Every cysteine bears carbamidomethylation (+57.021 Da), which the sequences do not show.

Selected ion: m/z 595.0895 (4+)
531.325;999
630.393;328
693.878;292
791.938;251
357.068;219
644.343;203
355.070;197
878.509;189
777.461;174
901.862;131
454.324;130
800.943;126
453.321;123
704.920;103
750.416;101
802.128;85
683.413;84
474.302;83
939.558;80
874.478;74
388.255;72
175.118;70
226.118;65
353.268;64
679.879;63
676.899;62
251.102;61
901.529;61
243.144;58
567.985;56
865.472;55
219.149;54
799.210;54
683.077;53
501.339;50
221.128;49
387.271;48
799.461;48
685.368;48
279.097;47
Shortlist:
1. NKQFDASIRVQVLTFVGSLVR: high, 99%
Modifications: none
Mass error: +0.5 ppm
What each peak is: {"y1": 175.12, "b2-NH3": 226.12, "b2": 243.14, "y3": 387.27, "y4": 474.30, "y5": 531.33, "y6": 630.39, "b11++": 644.34, "b12-NH3++": 685.37, "b12++": 693.88, "b13++": 750.42, "y7": 777.46, "b14-H2O++": 791.94, "b14++": 800.94, "b15-H2O++": 865.47, "b15++": 874.48, "y8": 878.51}

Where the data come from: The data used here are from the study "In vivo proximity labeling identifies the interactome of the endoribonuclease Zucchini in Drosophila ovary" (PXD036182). The sample derives from Drosophila melanogaster. TurboID proximity labeling in Drosophila ovaries was used to map the proximal proteome of the piRNA biogenesis endoribonuclease Zucchini (Zuc). Biotinylated peptides from ovaries expressing Zuc-TurboID were compared with a control TurboID construct, here a nuclear export signal (NES) TurboID. The proteins were cleaved with trypsin. These are HCD spectra acquired on Orbitrap Eclipse.